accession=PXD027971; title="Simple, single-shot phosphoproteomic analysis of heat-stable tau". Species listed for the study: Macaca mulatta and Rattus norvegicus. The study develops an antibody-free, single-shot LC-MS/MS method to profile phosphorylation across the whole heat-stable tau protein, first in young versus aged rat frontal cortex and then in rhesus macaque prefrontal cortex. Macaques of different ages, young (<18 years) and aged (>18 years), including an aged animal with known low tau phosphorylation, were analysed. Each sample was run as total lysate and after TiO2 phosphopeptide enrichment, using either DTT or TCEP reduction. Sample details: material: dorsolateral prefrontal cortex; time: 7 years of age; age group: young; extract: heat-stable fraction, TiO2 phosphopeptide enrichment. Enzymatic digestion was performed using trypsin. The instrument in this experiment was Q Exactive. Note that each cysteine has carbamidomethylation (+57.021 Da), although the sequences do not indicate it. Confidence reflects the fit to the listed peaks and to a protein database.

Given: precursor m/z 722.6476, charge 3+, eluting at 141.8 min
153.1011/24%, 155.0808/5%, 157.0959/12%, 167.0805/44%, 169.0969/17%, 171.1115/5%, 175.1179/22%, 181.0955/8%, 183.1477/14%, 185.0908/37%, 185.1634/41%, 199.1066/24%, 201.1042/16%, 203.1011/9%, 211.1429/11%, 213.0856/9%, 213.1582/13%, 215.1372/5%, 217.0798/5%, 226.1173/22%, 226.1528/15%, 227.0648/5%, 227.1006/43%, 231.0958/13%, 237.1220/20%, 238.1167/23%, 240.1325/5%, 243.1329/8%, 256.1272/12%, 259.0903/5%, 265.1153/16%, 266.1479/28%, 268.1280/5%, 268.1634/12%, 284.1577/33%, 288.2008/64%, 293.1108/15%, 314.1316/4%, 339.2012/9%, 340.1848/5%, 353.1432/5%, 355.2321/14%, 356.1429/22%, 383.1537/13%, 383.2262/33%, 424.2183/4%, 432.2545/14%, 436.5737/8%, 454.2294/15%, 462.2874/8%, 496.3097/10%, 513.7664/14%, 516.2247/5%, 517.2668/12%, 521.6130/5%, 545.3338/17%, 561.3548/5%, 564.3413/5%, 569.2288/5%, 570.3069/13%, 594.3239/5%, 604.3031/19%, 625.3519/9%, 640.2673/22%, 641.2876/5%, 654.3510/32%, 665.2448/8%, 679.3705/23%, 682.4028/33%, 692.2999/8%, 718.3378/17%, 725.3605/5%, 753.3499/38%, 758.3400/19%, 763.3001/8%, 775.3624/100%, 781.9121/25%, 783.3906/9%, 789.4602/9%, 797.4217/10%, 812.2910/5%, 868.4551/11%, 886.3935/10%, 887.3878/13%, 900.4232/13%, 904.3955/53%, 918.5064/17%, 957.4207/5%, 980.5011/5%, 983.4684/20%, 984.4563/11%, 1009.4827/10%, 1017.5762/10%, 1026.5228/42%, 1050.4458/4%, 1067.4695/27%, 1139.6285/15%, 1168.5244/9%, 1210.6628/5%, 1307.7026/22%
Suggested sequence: S(+79.97)PTDWALFTYEGNSNDIR (uncertain, 60%); alternatively SPT(+79.97)DWALFTYEGNSNDIR (uncertain, 40%)
Positional isomers that this scan does not fully resolve.
Neutral mass: 2164.921 Da
Interpreted peaks (best match): b2-H3PO4 at 167.0805, y1 at 175.1179, b3-H3PO4 at 268.1280, y2 at 288.2008, internal-PTD at 314.1316, b4-H3PO4 at 383.1537, y4 at 517.2668, b5-H3PO4 at 569.2288, y5 at 604.3031, b6-H3PO4 at 640.2673, y6 at 718.3378, b7-H3PO4 at 753.3499, y7-NH3 at 758.3400, y7 at 775.3624, y8-H2O at 886.3935, y8-NH3 at 887.3878, b8-H3PO4 at 900.4232, y8 at 904.3955, y9-NH3 at 1050.4458, y9 at 1067.4695, y10 at 1168.5244